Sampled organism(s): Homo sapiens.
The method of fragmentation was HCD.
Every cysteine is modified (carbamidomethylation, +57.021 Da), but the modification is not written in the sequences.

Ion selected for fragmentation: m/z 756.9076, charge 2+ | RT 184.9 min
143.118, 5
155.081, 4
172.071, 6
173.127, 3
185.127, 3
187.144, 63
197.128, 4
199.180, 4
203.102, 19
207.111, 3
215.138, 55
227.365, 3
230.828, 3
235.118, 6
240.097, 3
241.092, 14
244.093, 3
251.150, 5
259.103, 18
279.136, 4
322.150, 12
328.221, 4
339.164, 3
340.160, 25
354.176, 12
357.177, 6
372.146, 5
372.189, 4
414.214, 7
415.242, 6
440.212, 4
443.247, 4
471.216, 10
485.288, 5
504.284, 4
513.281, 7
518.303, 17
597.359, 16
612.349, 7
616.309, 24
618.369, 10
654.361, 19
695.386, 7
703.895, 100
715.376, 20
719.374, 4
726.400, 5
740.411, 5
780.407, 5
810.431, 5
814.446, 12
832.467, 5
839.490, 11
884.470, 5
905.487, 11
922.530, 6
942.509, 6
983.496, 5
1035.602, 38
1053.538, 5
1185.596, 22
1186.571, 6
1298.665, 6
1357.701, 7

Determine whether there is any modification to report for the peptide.
No, none to report.

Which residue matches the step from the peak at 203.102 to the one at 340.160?
With a residue mass of 137.059, histidine (H) matches the gap of 137.058.

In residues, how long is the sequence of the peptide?
13 residues long.

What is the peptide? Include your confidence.
TLIDQQVVYIHPS
Reliability: firm
Not ruled out: none

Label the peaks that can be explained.
ion	m/z
a2+	187.14
b2+	215.14
y3+	340.16
y5+	616.31
y10+	1185.60
y6+	715.38
y2+	203.10
y3-H2O+	322.15
y7+	814.45
int. DQQV	471.22
int. YIH	414.21
int. VYIH	513.28
b12-H2O++	695.39
int. IDQ	357.18
y8+	942.51
y11+	1298.67
y9-NH3+	1053.54
b3+	328.22
b2-H2O+	197.13
b4+	443.25

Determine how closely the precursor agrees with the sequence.
Since the calculated m/z is 756.9065, the error works out to +1.5 ppm.

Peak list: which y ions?
y2, y3, y5, y6, y7, y8, y10 and y11.

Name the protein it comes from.
ATP-dependent RNA helicase DHX8 (DHX8, Q14562), residues 1126 to 1138.

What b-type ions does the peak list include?
b2, b3 and b4.